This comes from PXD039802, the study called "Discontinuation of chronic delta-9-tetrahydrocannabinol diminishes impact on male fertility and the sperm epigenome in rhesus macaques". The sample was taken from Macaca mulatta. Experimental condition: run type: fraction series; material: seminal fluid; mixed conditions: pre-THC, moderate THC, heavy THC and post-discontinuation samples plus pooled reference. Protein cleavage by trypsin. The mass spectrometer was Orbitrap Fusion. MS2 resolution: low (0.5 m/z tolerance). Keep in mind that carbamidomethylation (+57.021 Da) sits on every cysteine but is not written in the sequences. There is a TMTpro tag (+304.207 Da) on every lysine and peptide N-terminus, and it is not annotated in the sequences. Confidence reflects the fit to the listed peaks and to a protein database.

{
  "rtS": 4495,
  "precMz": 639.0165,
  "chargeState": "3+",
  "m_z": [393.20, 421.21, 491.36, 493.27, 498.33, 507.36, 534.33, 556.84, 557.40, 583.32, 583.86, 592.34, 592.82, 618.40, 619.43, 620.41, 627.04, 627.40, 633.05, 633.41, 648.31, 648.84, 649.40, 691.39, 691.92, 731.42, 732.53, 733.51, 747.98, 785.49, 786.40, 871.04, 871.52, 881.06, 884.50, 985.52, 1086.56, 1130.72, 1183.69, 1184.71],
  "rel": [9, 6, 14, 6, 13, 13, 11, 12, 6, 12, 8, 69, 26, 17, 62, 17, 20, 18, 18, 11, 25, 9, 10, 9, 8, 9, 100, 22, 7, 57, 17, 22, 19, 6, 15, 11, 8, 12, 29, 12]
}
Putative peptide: SVQLPTTVHNIMDR
Confidence in the match: high, 99%
Not ruled out: none
Elemental formula: C76[13C]7H140N22[15N]2O25S
Precursor mass error: -2.1 ppm
Backbone bonds with an ion: 11 of 13
From protein: Aminopeptidase (ANPEP, F6VKN1)
Precursor neutral mass: 1914.028 Da
Residues whose order the peaks leave open: S1-V2, M12-D13
Assigned peaks: 421.21 y3, 534.33 y4, 648.31 y5, 785.49 y6, 393.20 y6²⁺, 884.50 y7, 985.52 y8, 493.27 y8²⁺, 1086.56 y9, 1183.69 y10, 592.34 y10²⁺, 648.84 y11²⁺, 491.36 b2, 619.43 b3, 732.53 b4, 1130.72 b8, 691.39 b10²⁺, 747.98 b11²⁺, 871.04 b13²⁺, 583.32 y10-H2O²⁺, 507.36 b7-H2O²⁺, 633.05 precursor-H2O³⁺, 620.41 b3 isotope, 733.51 b4 isotope, 786.40 y6 isotope, 1184.71 y10 isotope